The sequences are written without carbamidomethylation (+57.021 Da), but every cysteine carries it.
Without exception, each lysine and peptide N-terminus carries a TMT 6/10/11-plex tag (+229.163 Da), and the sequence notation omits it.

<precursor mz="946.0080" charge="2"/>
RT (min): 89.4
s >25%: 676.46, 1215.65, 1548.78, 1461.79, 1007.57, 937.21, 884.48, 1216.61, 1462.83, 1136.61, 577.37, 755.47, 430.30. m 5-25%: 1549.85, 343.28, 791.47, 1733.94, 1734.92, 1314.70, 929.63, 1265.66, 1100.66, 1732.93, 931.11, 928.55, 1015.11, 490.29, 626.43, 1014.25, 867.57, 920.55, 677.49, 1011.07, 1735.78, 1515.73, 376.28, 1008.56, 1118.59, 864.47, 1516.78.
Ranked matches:
* ISPVEESEDVSNK: confident
Modifications: only the fixed ones
Elemental formula: C75[13C]8H137N17[15N]2O30
Calculated mass: 1889.9988 Da
Precursor neutral mass: 1890.001 Da
Peaks accounted for: {"343.28": "b1", "376.28": "y1", "430.30": "b2", "490.29": "y2", "577.37": "y3", "626.43": "b4", "676.46": "y4", "677.49": "y4 M+1", "755.47": "b5", "791.47": "y5", "884.48": "b6", "920.55": "y6", "937.21": "precursor-H2O²⁺", "1007.57": "y7", "1008.56": "y7 M+1", "1100.66": "b8", "1118.59": "y8-H2O", "1136.61": "y8", "1215.65": "b9", "1216.61": "b9 M+1", "1265.66": "y9", "1314.70": "b10", "1461.79": "y11", "1462.83": "y11 M+1", "1515.73": "b12", "1516.78": "b12 M+1", "1548.78": "y12", "1549.85": "y12 M+1"}

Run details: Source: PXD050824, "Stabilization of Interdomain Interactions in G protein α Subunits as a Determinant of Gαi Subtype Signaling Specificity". Material from Homo sapiens was analysed. Enzyme used for proteolysis: trypsin. Recorded with CID fragmentation (instrument: Orbitrap Fusion). Low-resolution MS/MS; allow 0.5 m/z on fragment masses.